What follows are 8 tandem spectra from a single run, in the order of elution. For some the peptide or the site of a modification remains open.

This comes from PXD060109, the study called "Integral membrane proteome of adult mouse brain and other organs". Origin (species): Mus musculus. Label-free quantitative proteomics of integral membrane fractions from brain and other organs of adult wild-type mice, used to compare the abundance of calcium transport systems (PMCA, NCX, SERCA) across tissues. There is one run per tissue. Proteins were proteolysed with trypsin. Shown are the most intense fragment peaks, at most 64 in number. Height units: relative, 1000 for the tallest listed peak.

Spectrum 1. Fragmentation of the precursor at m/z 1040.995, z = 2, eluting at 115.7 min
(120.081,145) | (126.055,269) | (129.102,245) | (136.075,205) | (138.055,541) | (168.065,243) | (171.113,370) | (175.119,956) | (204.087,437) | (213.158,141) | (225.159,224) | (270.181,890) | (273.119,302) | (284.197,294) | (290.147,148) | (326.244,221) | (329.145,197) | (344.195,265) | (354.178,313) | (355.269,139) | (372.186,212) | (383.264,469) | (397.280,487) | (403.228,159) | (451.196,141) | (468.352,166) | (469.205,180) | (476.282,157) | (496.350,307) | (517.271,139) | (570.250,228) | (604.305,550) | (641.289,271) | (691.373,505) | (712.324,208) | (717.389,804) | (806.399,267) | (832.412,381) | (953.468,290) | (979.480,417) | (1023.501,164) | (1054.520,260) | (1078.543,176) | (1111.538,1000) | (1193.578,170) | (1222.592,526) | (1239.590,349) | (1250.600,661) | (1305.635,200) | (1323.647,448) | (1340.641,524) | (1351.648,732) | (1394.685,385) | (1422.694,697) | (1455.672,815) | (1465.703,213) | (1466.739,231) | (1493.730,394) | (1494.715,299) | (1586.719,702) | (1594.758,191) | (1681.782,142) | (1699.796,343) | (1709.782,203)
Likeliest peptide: GTGGVDTAATGS[Formyl]VFDISNLDR (strong)
Fragment assignments: 120.08 -> immonium F, 175.12 -> y1, 273.12 -> b4, 290.15 -> y2, 329.15 -> internal GGVD, 344.20 -> a5, 354.18 -> b5-H2O, 372.19 -> b5, 403.23 -> y3, 469.21 -> b6-H2O, 517.27 -> y4, 570.25 -> b7-H2O, 604.31 -> y5, 641.29 -> b8-H2O, 712.32 -> b9-H2O, 717.39 -> y6, 832.41 -> y7, 979.48 -> y8, 1078.54 -> y9, 1193.58 -> y10, 1250.60 -> y11, 1351.65 -> y12, 1422.69 -> y13, 1493.73 -> y14, 1594.76 -> y15, 1709.78 -> y16

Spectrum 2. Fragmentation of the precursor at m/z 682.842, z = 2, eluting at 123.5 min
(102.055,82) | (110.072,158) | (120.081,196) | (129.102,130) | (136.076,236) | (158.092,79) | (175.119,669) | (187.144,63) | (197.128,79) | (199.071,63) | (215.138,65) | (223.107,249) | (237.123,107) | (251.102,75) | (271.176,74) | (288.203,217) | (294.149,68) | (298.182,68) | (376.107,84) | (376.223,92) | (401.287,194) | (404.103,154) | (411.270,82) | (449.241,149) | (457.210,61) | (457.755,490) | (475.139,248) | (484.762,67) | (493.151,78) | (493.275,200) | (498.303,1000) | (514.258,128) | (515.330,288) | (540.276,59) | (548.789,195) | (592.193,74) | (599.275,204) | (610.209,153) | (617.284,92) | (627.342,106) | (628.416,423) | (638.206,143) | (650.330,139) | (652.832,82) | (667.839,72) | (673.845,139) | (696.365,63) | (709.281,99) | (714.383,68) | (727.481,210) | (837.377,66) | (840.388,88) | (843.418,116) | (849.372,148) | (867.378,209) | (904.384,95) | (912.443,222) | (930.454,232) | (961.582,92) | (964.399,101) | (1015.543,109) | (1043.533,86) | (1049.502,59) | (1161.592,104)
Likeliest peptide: SYEAYVLNIIR, carrying an aluminium ion in place of three protons (+23.958 Da) at an undetermined site (strong)
Fragment assignments: 136.08 -> immonium Y, 158.09 -> y1-NH3, 175.12 -> y1, 223.11 -> a2, 251.10 -> b2, 271.18 -> y2-NH3, 288.20 -> y2, 376.11 -> a3, 376.22 -> internal YVL, 401.29 -> y3, 404.10 -> b3, 475.14 -> b4, 498.30 -> y4-NH3, 515.33 -> y4, 548.79 -> y9-H2O 2+, 610.21 -> a5, 628.42 -> y5, 638.21 -> b5, 727.48 -> y6, 961.58 -> y8, 964.40 -> b8

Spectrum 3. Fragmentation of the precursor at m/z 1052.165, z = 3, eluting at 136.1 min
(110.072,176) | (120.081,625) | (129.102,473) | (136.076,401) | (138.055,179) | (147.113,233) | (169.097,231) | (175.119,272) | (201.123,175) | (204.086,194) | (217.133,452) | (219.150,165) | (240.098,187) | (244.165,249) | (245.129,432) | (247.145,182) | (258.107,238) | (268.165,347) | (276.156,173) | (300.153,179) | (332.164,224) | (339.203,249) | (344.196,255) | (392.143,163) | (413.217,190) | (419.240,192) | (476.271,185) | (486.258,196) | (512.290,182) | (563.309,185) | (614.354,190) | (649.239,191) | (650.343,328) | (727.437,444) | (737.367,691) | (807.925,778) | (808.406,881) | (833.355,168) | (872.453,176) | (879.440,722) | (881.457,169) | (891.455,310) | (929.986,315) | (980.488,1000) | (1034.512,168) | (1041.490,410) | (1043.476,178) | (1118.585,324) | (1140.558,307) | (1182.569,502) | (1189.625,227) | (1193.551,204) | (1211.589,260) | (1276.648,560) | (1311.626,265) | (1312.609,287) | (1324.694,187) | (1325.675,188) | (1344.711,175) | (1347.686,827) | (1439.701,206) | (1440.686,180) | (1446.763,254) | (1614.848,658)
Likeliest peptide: DIKEKLC[Trioxidation]YVALDFEQEMATAASSSSLEK (strong)
Fragment assignments: 120.08 -> immonium F, 129.10 -> y1-H2O, 136.08 -> immonium Y, 147.11 -> y1, 201.12 -> a2, 240.10 -> internal EQ-H2O, 258.11 -> internal EQ, 276.16 -> y2, 300.15 -> internal ALD, 339.20 -> b3-H2O, 392.14 -> internal DFE, 476.27 -> y4, 486.26 -> b4, 563.31 -> y5, 614.35 -> b5, 650.34 -> y6, 727.44 -> b6, 737.37 -> y7, 808.41 -> y8, 879.44 -> y9, 980.49 -> y10, 1034.51 -> y11-NH3, 1041.49 -> b8, 1043.48 -> b17-H2O 2+, 1140.56 -> b9, 1182.57 -> y12, 1211.59 -> b10, 1311.63 -> y13, 1324.69 -> b11, 1439.70 -> b12

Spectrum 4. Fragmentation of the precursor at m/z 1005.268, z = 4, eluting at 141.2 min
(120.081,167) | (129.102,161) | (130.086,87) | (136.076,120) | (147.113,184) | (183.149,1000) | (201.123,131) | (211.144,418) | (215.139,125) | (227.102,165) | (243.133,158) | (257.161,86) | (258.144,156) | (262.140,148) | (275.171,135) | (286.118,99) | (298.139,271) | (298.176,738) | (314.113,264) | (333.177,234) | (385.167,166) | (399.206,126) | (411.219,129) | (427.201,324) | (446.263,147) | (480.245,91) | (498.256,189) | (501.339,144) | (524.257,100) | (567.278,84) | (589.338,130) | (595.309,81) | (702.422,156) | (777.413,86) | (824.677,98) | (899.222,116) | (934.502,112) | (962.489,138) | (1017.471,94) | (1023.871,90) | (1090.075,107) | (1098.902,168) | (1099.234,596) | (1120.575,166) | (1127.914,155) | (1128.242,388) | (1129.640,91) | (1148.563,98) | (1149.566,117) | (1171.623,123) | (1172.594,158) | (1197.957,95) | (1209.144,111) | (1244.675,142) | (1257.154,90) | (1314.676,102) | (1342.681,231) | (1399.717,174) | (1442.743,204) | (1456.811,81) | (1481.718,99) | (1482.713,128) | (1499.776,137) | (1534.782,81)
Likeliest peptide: C[Pyro-carbamidomethyl]GLLPISPEALSLGDVAYHDYHGILVDEEEKILIQK (weak)
Fragment assignments: 129.10 -> y1-H2O, 130.09 -> y1-NH3, 136.08 -> immonium Y, 147.11 -> y1, 257.16 -> y2-H2O, 258.14 -> y2-NH3, 275.17 -> y2, 298.14 -> internal PEA, 298.18 -> internal PIS, 314.11 -> b3, 399.21 -> a4, 427.20 -> b4, 498.26 -> internal PEALS, 501.34 -> y4, 524.26 -> b5, 595.31 -> internal PISPEA, 1090.08 -> y18 2+, 1098.90 -> y29 3+, 1099.23 -> y29 3+ 13C, 1127.91 -> y30 3+, 1128.24 -> y30 3+ 13C, 1129.64 -> y9, 1197.96 -> y32 3+, 1244.68 -> y10, 1342.68 -> y23 2+, 1442.74 -> y25 2+

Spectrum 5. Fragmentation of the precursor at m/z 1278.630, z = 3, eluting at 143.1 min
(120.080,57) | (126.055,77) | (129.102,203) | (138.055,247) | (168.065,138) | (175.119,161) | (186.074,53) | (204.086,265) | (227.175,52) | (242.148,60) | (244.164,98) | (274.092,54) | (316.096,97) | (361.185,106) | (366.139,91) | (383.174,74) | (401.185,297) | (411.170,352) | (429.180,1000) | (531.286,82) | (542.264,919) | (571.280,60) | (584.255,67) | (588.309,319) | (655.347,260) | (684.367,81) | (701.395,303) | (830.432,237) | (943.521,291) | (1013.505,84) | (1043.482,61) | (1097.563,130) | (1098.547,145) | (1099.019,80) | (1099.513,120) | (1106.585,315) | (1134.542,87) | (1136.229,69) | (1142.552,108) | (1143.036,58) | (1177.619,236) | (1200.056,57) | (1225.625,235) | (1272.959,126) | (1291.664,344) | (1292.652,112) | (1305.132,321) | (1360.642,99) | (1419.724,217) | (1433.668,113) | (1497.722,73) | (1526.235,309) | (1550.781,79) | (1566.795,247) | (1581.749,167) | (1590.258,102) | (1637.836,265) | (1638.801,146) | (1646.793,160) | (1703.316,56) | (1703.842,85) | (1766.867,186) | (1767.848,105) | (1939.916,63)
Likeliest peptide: C[Pyro-carbamidomethyl]ATILLQGKEQPLDEEMKEAFQNAYLELGGLGER (moderate)
Fragment assignments: 120.08 -> immonium F, 175.12 -> y1, 227.18 -> internal IL, 242.15 -> internal LQ, 316.10 -> b3, 361.19 -> y3, 401.19 -> a4, 411.17 -> b4-H2O, 429.18 -> b4, 531.29 -> y5, 542.26 -> b5, 571.28 -> y6-NH3, 584.26 -> internal PLDEE, 588.31 -> y6, 655.35 -> b6, 684.37 -> y7-NH3, 701.40 -> y7, 830.43 -> y8, 943.52 -> y9, 1013.51 -> y18 2+, 1097.56 -> b10, 1099.02 -> b19 2+, 1099.51 -> b19 2+ 13C, 1106.59 -> y10, 1134.54 -> b20 2+, 1142.55 -> y20 2+, 1177.62 -> y11, 1200.06 -> y21 2+, 1225.63 -> b11, 1272.96 -> precursor-NH3 3+, 1291.66 -> y12, 1305.13 -> y23 2+, 1360.64 -> y24-NH3 2+, 1419.72 -> y13, 1433.67 -> y25 2+, 1497.72 -> y26 2+, 1526.24 -> y27 2+, 1550.78 -> b14, 1566.80 -> y14, 1581.75 -> y28-NH3 2+, 1590.26 -> y28 2+, 1637.84 -> y15, 1646.79 -> y29 2+, 1766.87 -> y16, 1939.92 -> b17

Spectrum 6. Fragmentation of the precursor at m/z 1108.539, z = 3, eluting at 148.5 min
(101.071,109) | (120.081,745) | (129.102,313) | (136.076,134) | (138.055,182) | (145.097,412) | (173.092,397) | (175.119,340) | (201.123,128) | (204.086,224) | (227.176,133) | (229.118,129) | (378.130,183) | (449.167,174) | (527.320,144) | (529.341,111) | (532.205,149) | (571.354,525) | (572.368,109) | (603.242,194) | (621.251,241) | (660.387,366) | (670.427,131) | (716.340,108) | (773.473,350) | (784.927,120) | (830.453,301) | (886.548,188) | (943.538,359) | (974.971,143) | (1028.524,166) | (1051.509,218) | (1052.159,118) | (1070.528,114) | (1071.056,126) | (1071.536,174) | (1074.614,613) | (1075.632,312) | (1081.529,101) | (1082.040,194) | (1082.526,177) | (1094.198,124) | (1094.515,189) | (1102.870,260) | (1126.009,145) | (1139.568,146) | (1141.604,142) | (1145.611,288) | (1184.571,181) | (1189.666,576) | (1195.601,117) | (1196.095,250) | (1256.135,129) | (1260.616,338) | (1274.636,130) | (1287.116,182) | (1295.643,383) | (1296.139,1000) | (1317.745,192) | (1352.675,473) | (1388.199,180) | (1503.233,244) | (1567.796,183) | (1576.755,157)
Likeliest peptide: TAFDDAIAELDTLNEDSYKDSTLIMQLLR and a sodium ion in place of a proton (+21.982 Da), position not fixed by the fragments (weak)
Fragment assignments: 101.07 -> immonium Q, 120.08 -> immonium F, 136.08 -> immonium Y, 145.10 -> a2, 173.09 -> b2, 175.12 -> y1, 378.13 -> internal FDD, 449.17 -> internal AFDD, 529.34 -> y4, 532.21 -> b5-H2O, 603.24 -> b6-H2O, 621.25 -> b6, 660.39 -> y5, 773.47 -> y6, 886.55 -> y7, 1074.61 -> y9, 1081.53 -> y18 2+, 1082.04 -> y18 2+ 13C, 1102.87 -> precursor-NH3 3+, 1189.67 -> y10, 1195.60 -> y20 2+, 1196.10 -> y20 2+ 13C, 1287.12 -> y22-NH3 2+, 1295.64 -> y22 2+, 1296.14 -> y22 2+ 13C, 1317.75 -> y11

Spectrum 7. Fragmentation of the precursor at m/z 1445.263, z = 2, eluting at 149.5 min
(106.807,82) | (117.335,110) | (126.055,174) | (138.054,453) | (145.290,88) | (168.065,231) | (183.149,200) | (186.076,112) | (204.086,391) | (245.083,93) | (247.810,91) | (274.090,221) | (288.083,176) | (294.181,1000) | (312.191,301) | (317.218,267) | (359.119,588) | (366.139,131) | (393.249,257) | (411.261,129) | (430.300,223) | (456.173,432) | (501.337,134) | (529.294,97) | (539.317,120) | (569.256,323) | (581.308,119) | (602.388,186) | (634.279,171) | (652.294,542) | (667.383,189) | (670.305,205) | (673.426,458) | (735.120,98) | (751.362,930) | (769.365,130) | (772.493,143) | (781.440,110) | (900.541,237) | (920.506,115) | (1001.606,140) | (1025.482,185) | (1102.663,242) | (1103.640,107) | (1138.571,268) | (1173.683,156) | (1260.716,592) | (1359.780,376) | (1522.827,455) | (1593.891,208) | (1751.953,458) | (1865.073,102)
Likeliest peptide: [Formyl]-SGDAPITVQQLGTAYVSATTGAVATALGLK (strong)
Fragment assignments: 288.08 -> b3, 294.18 -> internal PIT-H2O, 312.19 -> internal PIT, 317.22 -> y3, 359.12 -> b4, 411.26 -> internal PITV, 430.30 -> y4, 456.17 -> b5, 501.34 -> y5, 539.32 -> internal PITVQ, 569.26 -> b6, 602.39 -> y6, 652.29 -> b7-H2O, 670.31 -> b7, 673.43 -> y7, 751.36 -> b8-H2O, 769.37 -> b8, 772.49 -> y8, 900.54 -> y10, 1001.61 -> y11, 1025.48 -> b10, 1102.66 -> y12, 1138.57 -> b11, 1173.68 -> y13, 1260.72 -> y14, 1359.78 -> y15, 1522.83 -> y16, 1593.89 -> y17, 1751.95 -> y19

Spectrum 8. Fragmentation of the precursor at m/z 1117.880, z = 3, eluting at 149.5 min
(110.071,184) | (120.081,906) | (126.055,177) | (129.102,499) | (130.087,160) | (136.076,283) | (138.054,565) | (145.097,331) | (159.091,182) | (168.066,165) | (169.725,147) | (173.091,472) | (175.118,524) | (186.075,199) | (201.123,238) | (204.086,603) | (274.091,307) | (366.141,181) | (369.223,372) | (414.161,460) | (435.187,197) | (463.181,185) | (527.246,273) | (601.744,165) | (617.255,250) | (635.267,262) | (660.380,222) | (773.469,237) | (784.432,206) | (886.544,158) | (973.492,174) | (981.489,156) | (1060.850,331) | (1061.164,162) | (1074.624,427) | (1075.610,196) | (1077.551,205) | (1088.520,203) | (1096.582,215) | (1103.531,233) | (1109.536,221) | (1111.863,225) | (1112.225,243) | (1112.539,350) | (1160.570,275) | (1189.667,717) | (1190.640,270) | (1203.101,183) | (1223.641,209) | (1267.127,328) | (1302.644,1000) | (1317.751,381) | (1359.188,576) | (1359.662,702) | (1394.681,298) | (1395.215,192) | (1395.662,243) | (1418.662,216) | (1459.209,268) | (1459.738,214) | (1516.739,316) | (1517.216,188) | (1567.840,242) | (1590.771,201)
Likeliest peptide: TAFDEAIAELDTLNEESYKDSTLIMQLLR, carrying a sodium ion in place of a proton (+21.982 Da) at an undetermined site (strong)
Fragment assignments: 120.08 -> immonium F, 136.08 -> immonium Y, 145.10 -> a2, 173.09 -> b2, 175.12 -> y1, 435.19 -> b4, 463.18 -> internal AFDE, 617.26 -> b6-H2O, 635.27 -> b6, 660.38 -> y5, 773.47 -> y6, 784.43 -> y13 2+, 886.54 -> y7, 1074.62 -> y9, 1077.55 -> y18 2+, 1111.86 -> precursor-H2O 3+, 1112.23 -> precursor-NH3 3+, 1189.67 -> y10, 1267.13 -> y21 2+, 1302.64 -> y22 2+, 1317.75 -> y11, 1359.19 -> y23 2+, 1394.68 -> y24 2+, 1459.21 -> y25 2+, 1516.74 -> y26 2+, 1567.84 -> y13